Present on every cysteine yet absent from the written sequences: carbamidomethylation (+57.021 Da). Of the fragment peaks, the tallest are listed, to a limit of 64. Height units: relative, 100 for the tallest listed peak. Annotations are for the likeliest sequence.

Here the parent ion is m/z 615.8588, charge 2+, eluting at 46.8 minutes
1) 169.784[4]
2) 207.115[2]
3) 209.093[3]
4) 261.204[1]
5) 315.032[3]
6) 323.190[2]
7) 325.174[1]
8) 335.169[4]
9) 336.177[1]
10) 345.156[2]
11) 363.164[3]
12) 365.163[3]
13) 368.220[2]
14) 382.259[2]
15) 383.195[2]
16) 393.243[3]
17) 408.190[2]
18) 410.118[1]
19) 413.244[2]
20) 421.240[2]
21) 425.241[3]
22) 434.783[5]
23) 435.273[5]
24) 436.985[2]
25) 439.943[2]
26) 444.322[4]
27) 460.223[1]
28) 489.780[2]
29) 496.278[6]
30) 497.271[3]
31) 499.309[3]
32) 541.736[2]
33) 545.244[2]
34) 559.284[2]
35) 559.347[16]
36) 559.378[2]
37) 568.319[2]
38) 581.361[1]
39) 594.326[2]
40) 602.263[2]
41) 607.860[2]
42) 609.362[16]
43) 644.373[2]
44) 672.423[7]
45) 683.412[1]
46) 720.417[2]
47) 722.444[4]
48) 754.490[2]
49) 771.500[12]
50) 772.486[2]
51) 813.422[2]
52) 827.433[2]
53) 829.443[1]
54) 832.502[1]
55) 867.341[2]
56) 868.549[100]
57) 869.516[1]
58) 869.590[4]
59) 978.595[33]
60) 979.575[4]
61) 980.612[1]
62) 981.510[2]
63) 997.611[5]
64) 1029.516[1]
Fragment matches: y4+ at 444.322, y5+ +D at 559.347, y6+ +I at 672.423, y7+ +V at 771.500, y8+ +P at 868.549, y8++ at 434.783, b3+ +SFQ at 363.164, b4+ +P at 460.223, b5+ +V at 559.284, y9-H2O+ at 978.595, y9-NH3+ at 979.575, b3-H2O+ at 345.156, a2+ at 207.115, a3+ at 335.169, int(PVID) at 425.241, int(PVIDA) at 496.278, int(PVIDAI) at 609.362
Peptide call: SFQPVIDAIIK (99%)
Theoretical neutral mass: 1229.7020 Da | Precursor error: +0.9 ppm | Backbone bonds with an ion: 5 of 10 | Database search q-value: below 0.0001 | Precursor neutral mass: 1229.703 Da

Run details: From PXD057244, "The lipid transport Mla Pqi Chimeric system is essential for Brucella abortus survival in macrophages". The sample comes from Brucella abortus. Conditions of this sample: material: cell lysate; extract: Strep-tag affinity pull-down of MpcA (MagStrep XT beads). Protease for the digest: trypsin. Mass spectrometer: timsTOF Pro.